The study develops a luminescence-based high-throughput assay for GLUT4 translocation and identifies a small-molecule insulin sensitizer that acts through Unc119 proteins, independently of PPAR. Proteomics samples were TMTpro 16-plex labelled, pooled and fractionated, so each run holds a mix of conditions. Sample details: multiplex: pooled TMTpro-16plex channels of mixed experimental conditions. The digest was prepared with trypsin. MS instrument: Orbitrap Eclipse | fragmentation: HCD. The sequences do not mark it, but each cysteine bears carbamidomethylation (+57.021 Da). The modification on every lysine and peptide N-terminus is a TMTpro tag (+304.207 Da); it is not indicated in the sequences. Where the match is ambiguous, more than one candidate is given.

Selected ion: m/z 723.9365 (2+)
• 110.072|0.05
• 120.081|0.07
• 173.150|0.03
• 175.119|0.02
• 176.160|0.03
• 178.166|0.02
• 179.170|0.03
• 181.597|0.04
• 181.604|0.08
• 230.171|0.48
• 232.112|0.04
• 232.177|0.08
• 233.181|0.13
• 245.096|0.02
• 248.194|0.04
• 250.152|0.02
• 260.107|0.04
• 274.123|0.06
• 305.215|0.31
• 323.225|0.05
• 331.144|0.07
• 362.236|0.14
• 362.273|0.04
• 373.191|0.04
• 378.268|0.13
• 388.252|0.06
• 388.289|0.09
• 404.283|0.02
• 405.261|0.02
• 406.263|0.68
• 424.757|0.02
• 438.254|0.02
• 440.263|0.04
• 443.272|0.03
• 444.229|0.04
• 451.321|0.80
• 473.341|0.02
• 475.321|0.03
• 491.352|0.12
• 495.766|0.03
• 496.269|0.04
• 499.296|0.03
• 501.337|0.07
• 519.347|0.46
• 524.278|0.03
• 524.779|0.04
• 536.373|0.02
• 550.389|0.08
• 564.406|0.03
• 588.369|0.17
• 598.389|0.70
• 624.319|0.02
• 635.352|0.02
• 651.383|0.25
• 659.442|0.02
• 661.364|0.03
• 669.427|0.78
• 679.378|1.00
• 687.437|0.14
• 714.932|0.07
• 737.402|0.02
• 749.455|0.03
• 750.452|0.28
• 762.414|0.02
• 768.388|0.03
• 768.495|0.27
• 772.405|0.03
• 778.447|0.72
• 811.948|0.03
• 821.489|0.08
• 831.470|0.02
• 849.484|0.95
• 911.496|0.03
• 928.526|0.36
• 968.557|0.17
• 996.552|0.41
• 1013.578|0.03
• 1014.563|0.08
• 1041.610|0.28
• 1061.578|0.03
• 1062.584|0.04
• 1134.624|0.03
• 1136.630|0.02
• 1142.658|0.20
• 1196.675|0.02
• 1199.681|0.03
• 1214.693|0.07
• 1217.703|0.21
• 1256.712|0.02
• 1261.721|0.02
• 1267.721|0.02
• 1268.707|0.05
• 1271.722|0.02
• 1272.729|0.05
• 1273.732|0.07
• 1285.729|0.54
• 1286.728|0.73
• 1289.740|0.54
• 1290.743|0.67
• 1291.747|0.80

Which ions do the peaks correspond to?
451.321: y1 +K; 598.389: y2 +F; 669.427: y3 +A; 768.495: y4 +V; 928.526: y5 +C; 1041.610: y6 +L; 406.263: b1 +T; 519.347: b2 +L; 679.378: b3 +C; 778.447: b4 +V; 849.484: b5 +A; 996.552: b6 +F; 911.496: y5-NH3; 501.337: b2-H2O; 661.364: b3-H2O; 831.470: b5-H2O; 378.268: a1; 491.352: a2; 651.383: a3; 750.452: a4; 821.489: a5; 968.557: a6; 714.932: parent-H2O++; 232.112: int(CV-CO); 260.107: int(CV); 274.123: int(LC); 331.144: int(CVA); 373.191: int(LCV); 444.229: int(LCVA); 120.081: imm(F); 305.215: tag ion

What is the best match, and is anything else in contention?
1) TLCVAFK, very high